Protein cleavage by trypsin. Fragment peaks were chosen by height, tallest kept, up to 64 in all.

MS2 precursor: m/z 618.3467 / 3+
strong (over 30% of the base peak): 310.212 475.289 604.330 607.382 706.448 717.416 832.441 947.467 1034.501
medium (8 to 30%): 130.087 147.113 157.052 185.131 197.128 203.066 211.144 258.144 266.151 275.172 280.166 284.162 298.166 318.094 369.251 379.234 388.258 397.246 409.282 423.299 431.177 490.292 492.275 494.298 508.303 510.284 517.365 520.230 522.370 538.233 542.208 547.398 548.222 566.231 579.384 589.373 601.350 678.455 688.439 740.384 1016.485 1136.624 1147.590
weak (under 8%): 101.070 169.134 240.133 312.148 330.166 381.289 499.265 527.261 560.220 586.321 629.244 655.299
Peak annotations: 101.070 [Q immonium]; 130.087 [y1-NH3]; 147.113 [y1]; 169.134 [a2]; 197.128 [b2]; 203.066 [int. SD]; 211.144 [int. IP]; 258.144 [y2-NH3]; 266.151 [b3-H2O]; 275.172 [y2]; 284.162 [b3]; 310.212 [int. PLV]; 318.094 [int. SDD]; 330.166 [int. LES]; 369.251 [a4]; 379.234 [b4-H2O]; 388.258 [y3]; 397.246 [b4]; 423.299 [int. IPLV]; 431.177 [int. LSDD]; 475.289 [y4]; 494.298 [b5]; 579.384 [a6]; 586.321 [y5-H2O]; 589.373 [b6-H2O]; 604.330 [y5]; 607.382 [b6]; 678.455 [a7]; 688.439 [b7-H2O]; 706.448 [b7]; 717.416 [y6]; 832.441 [y7]; 947.467 [y8]; 1016.485 [y9-H2O]; 1034.501 [y9]; 1136.624 [b11]; 1147.590 [y10]
First choice: VPSIPLVLSDDLESIQK
Estimated confidence: 98%
Molecular formula: C83H141N19O28
Monoisotopic mass: 1852.0193 Da
Share of listed intensity explained: 76%
Bonds covered: 15 of 16
Precursor neutral mass: 1852.018 Da